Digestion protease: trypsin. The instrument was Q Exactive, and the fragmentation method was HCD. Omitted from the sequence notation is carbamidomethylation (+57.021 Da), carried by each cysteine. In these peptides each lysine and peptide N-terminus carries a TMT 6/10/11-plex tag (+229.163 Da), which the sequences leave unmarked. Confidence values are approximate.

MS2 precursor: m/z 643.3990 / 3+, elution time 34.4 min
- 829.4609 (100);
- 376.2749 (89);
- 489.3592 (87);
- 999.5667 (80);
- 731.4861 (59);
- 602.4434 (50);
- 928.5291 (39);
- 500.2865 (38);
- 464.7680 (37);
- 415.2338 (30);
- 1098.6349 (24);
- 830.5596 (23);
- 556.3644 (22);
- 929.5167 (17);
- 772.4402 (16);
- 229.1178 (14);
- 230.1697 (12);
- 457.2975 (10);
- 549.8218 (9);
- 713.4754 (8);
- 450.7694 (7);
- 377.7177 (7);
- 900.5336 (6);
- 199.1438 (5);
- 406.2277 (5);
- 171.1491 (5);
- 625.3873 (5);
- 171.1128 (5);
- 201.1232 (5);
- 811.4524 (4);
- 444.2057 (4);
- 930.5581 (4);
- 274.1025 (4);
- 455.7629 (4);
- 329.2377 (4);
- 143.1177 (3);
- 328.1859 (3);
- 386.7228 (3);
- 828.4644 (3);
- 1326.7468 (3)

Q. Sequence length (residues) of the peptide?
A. A total of 14 residues.

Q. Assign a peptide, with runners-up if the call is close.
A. VQVSEGVAVVELLK
Estimated probability: 0.99

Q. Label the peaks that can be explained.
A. internal-VA-CO (143.1177) | internal-VA (171.1128) | internal-VV-CO (171.1491) | internal-VV (199.1438) | internal-VE-CO (201.1232) | internal-VE (229.1178) | intact tag (230.1697) | internal-SEG (274.1025) | internal-VVE (328.1859) | b1 (329.2377) | y1 (376.2749) | internal-QVSE (444.2057) | b2 (457.2975) | y2 (489.3592) | b3 (556.3644) | y3 (602.4434) | b4-H2O (625.3873) | y4-H2O (713.4754) | y4 (731.4861) | b5 (772.4402) | b6-H2O (811.4524) | b6 (829.4609) | y5 (830.5596) | a7 (900.5336) | b7 (928.5291) | b8 (999.5667) | b9 (1098.6349) | b11 (1326.7468)

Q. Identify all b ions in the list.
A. b1, b2, b3, b5, b6, b7, b8, b9 and b11.

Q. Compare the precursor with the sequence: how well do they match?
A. theoretical_mz=643.3993; error=-0.4 ppm.

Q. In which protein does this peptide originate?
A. (thale cress) hypothetical protein (AXX17_At5g14380, A0A384L8F9), residues 126 to 139; the same sequence is also encoded elsewhere (other genes: 1).

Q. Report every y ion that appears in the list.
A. y1, y2, y3, y4 and y5.